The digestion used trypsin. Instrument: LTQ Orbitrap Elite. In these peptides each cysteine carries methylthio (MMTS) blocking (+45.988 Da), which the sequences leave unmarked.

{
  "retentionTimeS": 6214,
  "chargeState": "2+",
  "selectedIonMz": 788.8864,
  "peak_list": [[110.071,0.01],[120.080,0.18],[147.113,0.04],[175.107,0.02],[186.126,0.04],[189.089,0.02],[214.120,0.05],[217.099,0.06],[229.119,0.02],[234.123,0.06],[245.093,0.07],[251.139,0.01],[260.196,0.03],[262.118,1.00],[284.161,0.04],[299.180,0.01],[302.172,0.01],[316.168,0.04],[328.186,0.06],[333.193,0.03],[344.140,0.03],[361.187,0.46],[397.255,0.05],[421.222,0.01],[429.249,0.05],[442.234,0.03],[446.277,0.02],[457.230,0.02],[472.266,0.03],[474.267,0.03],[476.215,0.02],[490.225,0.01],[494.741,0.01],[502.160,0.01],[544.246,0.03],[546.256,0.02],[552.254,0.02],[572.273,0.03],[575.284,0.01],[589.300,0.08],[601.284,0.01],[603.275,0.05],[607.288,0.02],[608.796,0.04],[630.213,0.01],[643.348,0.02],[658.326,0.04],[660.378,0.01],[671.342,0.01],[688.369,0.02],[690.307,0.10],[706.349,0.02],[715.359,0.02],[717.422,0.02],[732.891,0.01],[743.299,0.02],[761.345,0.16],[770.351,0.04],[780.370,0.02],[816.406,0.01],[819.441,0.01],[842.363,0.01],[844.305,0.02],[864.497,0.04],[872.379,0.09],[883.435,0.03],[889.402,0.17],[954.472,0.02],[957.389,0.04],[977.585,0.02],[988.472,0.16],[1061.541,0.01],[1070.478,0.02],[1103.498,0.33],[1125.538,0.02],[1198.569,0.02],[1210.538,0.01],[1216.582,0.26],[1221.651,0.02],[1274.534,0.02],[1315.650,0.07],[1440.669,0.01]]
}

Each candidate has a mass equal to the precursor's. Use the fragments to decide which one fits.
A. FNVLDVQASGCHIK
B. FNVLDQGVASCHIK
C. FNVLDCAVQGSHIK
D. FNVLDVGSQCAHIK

A fits best.

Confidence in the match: 99%
Peak labels: 110.071 H immonium, 120.080 F immonium, 147.113 y1, 186.126 internal NV-28, 214.120 internal NV, 229.119 internal LD, 234.123 a2, 245.093 b2-17, 260.196 y2, 262.118 b2, 328.186 internal VLD, 333.193 a3, 361.187 b3, 397.255 y3, 442.234 internal NVLD, 446.277 a4, 474.267 b4, 494.741 y9^2, 546.256 y4, 552.254 y10^2, 572.273 b5-17, 589.300 b5, 603.275 y5, 608.796 y11^2, 658.326 y12^2, 671.342 b6-17, 688.369 b6, 690.307 y6, 706.349 y13-18^2, 761.345 y7, 780.370 prec-17^2, 872.379 y8-17, 889.402 y8, 988.472 y9, 1103.498 y10, 1198.569 y11-18, 1216.582 y11, 1315.650 y12